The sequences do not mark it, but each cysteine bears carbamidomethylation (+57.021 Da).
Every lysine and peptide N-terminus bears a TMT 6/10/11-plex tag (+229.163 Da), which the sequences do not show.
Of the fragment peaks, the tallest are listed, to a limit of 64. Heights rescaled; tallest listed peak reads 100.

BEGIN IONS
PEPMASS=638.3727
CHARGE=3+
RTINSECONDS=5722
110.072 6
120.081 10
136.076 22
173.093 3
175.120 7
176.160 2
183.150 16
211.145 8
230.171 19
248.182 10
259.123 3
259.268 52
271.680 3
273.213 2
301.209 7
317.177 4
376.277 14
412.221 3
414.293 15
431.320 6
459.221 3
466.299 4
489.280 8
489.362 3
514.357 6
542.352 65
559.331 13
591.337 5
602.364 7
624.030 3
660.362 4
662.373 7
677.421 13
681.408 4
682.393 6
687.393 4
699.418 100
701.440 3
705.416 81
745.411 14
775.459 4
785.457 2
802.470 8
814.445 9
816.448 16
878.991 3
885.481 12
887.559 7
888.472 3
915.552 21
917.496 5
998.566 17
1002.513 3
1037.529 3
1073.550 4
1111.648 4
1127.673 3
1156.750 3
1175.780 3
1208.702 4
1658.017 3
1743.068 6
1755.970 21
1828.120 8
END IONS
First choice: ALQYPILADPLSNLR (almost certain, 99%)
Modifications: only the fixed ones
Formula: C85[13C]4H146N21[15N]O24
Calculated monoisotopic mass: 1912.0985 Da
Error: -1.2 ppm
Matched intensity: 64%
Bonds covered: 12 of 14
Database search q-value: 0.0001
Source protein: 2-succinyl-5-enolpyruvyl-6-hydroxy-3-cyclohexene-1-carboxylate synthase (menD, P23970)
Protein positions: 244-258
Organism: Bacillus subtilis
Neutral mass: 1912.096 Da
Annotation: 136.08 is immonium Y, 175.12 is y1, 183.15 is internal PI-CO, 211.15 is internal PI, 230.17 is cleaved tag, 273.21 is a1, 301.21 is b1, 412.22 is internal PLSN, 414.29 is b2, 489.28 is y4, 514.36 is a3, 542.35 is b3, 602.36 is y5, 677.42 is a4, 681.41 is y6-H2O, 682.39 is y6-NH3, 699.42 is y6, 705.42 is b4, 802.47 is b5, 814.45 is y7, 885.48 is y8, 887.56 is a6, 915.55 is b6, 998.57 is y9, 1111.65 is y10, 1208.70 is y11

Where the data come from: The material is from Bacillus subtilis PY79. Conditions of this sample: strain: PY79; material: mature spores; extract: high pH reversed-phase peptide fraction; fraction: 6. Peptides were produced with trypsin as the protease. The experiment used Orbitrap Fusion as its mass spectrometer.